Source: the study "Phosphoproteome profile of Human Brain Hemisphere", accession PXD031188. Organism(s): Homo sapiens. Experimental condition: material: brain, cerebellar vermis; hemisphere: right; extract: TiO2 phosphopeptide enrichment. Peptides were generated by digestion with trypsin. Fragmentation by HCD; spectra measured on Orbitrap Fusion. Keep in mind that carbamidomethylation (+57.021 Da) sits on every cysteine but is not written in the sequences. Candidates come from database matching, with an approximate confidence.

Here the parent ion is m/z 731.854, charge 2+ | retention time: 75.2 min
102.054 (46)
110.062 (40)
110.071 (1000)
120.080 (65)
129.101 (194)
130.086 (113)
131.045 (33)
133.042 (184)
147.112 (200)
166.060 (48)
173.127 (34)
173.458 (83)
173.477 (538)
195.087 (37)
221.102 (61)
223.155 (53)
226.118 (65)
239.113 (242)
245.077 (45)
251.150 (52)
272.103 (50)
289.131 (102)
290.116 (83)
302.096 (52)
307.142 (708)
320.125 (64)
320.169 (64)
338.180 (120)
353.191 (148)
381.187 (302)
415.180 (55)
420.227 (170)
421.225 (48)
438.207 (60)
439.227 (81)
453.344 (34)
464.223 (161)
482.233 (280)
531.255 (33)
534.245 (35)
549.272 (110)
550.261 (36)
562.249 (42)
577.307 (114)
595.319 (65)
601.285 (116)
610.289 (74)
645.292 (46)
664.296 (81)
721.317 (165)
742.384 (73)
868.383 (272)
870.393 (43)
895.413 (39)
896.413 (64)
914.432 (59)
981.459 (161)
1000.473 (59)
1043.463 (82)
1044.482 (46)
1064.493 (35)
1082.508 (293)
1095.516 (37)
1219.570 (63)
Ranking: {"THTGEKPYECIK": "moderate", "THTGEKPYEICK": "very low"}
Labelled peaks for the first candidate:
| m/z | ion |
|---|---|
| 147.112 | y1 |
| 420.227 | y3 |
| 549.272 | y4 |
| 239.113 | b2 |
| 914.432 | b8 |
| 129.101 | y1-18 |
| 130.086 | y1-17 |
| 531.255 | y4-18 |
| 221.102 | b2-18 |
| 896.413 | b8-18 |
| 102.054 | imm. E |
| 110.071 | imm. H |
| 133.042 | imm. C(cam) |